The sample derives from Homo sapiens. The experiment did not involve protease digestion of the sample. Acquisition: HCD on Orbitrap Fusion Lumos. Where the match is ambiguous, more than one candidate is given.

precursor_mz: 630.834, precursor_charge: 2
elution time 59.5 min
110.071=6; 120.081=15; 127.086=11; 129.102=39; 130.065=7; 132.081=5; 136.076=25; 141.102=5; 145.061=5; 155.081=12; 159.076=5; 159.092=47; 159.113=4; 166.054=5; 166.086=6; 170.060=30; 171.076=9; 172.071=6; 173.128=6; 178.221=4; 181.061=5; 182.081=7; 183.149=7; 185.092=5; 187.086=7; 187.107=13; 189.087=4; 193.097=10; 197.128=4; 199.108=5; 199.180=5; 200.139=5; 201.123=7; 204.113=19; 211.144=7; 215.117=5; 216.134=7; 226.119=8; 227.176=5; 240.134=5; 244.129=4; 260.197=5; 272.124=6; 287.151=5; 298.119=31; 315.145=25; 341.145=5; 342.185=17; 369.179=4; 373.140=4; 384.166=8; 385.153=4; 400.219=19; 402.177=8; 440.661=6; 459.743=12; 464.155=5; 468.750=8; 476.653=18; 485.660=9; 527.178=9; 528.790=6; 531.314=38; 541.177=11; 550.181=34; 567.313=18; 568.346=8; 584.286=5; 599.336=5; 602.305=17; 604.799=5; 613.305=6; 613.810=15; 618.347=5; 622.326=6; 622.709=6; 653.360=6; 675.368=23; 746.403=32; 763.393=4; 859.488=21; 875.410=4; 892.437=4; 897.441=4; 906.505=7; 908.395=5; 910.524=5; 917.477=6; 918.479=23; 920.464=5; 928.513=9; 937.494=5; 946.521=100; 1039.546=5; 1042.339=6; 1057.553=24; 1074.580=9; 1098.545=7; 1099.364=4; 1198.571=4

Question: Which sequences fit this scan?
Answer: WQSLAGSPSSKL (prob. 99%)

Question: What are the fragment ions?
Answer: 260.197 (y(2)), 531.314 (y(5)), 618.347 (y(6)), 675.368 (y(7)), 746.403 (y(8)), 859.488 (y(9)), 946.521 (y(10)), 1074.580 (y(11)), 315.145 (b(2)), 402.177 (b(3)), 928.513 (y(10)-H2O), 1057.553 (y(11)-NH3), 528.790 (y(11)-H2O++), 298.119 (b(2)-NH3), 384.166 (b(3)-H2O), 385.153 (b(3)-NH3), 287.151 (a(2)), 622.326 (precursor-NH3++), 272.124 (internal SPS), 400.219 (internal QSLA), 159.092 (immonium W)

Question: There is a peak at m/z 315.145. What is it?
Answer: For m/z 315.145, the assignment is b(2): the first 2 residues (WQ), charge 1+.

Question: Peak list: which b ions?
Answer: b2 and b3.

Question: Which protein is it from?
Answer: Peroxisomal bifunctional enzyme (EHHADH, Q08426), residues 712 to 723.

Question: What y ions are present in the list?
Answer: y2, y5, y6, y7, y8, y9, y10 and y11.